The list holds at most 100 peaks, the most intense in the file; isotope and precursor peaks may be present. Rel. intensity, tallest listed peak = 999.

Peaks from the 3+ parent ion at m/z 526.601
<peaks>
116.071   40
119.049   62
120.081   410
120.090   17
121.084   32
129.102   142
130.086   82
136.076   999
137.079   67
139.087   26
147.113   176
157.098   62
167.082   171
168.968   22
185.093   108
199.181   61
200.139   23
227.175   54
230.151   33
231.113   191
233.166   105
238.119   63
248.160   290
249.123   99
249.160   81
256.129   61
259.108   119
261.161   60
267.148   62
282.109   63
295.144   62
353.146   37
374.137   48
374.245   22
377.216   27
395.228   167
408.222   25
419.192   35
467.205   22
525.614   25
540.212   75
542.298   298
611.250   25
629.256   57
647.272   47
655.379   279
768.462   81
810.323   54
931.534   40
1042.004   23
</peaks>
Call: EFDPSAYLLFFTK (very high)
Mods: none
Elemental formula: C78H108N14O21
Matched intensity: 88%
Backbone bonds with an ion: 7 of 12
Source protein: DNA topoisomerase 4 subunit A (parC, Q45066)
Position in protein: 600-612
Ions assigned: y2-NH3^2+ 116.071, Imm-F 120.081, Imm-F iso1 121.084, y1-H2O 129.102, y1-NH3 130.086, Imm-Y 136.076, Imm-Y iso1 137.079, y1 147.113, PS-CO internal 157.098, PS-H2O internal 167.082, PS internal 185.093, LL-CO internal 199.181, LL internal 227.175, y2-H2O 230.151, LF-CO internal 233.166, PSA-H2O internal 238.119, y2 248.160, a2 249.123, y2 iso1 249.160, PSA internal 256.129, b2-H2O 259.108, LF internal 261.161, FF-CO internal 267.148, FF internal 295.144, b3-H2O 374.137, LLF internal 374.245, y3-H2O 377.216, y3 395.228, PSAY internal 419.192, y4 542.298, b6-H2O 629.256, b6 647.272, y5 655.379, y6 768.462, b7 810.323, y7 931.534

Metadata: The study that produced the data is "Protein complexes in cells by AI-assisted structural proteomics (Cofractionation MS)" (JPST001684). Sample origin: Bacillus subtilis subsp. subtilis str. 168. Enzyme: trypsin. Acquisition instrument: Q Exactive.